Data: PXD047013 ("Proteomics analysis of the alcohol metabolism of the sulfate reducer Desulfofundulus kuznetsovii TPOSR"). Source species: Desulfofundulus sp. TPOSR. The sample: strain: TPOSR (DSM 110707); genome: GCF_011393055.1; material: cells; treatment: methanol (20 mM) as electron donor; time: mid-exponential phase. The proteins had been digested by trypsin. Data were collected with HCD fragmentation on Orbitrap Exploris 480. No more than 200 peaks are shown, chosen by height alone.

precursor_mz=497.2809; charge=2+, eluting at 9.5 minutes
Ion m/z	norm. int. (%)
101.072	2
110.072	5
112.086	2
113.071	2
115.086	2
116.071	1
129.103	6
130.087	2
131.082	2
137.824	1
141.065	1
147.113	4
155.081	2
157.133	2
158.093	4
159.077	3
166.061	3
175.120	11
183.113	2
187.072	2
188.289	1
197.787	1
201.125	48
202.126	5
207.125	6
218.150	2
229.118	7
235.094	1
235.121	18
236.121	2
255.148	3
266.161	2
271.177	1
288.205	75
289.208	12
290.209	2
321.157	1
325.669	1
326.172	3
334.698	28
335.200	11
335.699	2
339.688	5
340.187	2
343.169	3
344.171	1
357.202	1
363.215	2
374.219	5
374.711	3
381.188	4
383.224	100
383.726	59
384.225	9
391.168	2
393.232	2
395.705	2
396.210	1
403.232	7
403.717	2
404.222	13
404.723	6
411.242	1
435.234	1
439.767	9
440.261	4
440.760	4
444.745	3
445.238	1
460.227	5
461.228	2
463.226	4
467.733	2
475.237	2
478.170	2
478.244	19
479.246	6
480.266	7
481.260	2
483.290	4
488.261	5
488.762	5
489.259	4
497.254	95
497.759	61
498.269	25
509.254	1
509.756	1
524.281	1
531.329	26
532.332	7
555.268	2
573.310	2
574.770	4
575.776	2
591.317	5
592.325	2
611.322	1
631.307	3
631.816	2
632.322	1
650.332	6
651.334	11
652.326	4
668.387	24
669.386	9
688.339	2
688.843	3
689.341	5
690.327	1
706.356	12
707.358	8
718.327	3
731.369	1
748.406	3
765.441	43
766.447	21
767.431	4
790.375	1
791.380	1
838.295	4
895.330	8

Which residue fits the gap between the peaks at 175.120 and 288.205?
Between the peaks lies a gap of 113.085, matching leucine or isoleucine (L/I), for which the residue mass is 113.084.

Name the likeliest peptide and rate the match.
1) DLPHKDLR (0.99)

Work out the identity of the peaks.
110.072 = imm H | 112.086 = imm R-NH3 | 158.093 = y1-NH3 | 175.120 = y1 | 201.125 = a2 | 202.126 = a2 isotope | 207.125 = int(PH-CO) | 229.118 = b2 | 235.121 = int(PH) | 236.121 = int(PH) isotope | 266.161 = int(HK) | 271.177 = y2-NH3 | 288.205 = y2 | 289.208 = y2 isotope | 290.209 = y2 2nd isotope | 326.172 = b3 | 334.698 = y5(2+) | 335.200 = y5(2+) isotope | 335.699 = y5(2+) 2nd isotope | 363.215 = int(PHK) | 374.219 = y6-H2O(2+) | 374.711 = y6-NH3(2+) | 381.188 = int(HKD) | 383.224 = y6(2+) | 383.726 = y6(2+) isotope | 384.225 = y6(2+) 2nd isotope | 403.232 = y3 | 439.767 = y7(2+) | 478.244 = int(PHKD) | 479.246 = int(PHKD) isotope | 488.762 = parent-NH3(2+) | 489.259 = parent-NH3(2+) isotope | 531.329 = y4 | 532.332 = y4 isotope | 668.387 = y5 | 669.386 = y5 isotope | 688.339 = b6-H2O | 706.356 = b6 | 707.358 = b6 isotope | 765.441 = y6 | 766.447 = y6 isotope